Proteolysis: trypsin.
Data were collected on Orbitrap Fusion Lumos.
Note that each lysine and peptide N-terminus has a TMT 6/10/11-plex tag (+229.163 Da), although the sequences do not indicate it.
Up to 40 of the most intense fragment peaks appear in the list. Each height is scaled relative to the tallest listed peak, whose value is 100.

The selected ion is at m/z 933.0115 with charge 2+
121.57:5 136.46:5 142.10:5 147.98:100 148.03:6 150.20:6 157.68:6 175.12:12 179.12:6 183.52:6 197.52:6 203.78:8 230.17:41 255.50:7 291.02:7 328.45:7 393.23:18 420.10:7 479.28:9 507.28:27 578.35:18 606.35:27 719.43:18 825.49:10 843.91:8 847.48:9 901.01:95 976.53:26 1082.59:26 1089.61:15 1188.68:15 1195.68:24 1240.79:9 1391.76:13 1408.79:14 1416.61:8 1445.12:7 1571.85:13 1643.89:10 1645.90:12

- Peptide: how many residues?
  14 residues in total.

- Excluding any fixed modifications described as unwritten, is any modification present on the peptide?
  Yes. Present: oxidation on M13.

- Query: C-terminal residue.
  R, arginine.

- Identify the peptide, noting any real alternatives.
  YNVLGAEIVLNQM[Oxidation]R - high

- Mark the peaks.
  175.12: y1, 230.17: intact tag, 393.23: b1, 479.28: a2, 507.28: b2, 578.35: a3, 606.35: b3, 719.43: b4, 825.49: y7-CH4SO, 847.48: b6, 901.01: p-CH4SO++, 976.53: b7, 1082.59: y10-CH4SO, 1089.61: b8, 1188.68: b9, 1195.68: y11-CH4SO, 1408.79: y13-CH4SO

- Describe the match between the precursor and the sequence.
  The theoretical value, m/z 933.0113, yields a relative error of +0.3 ppm.

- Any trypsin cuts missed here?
  No site was missed.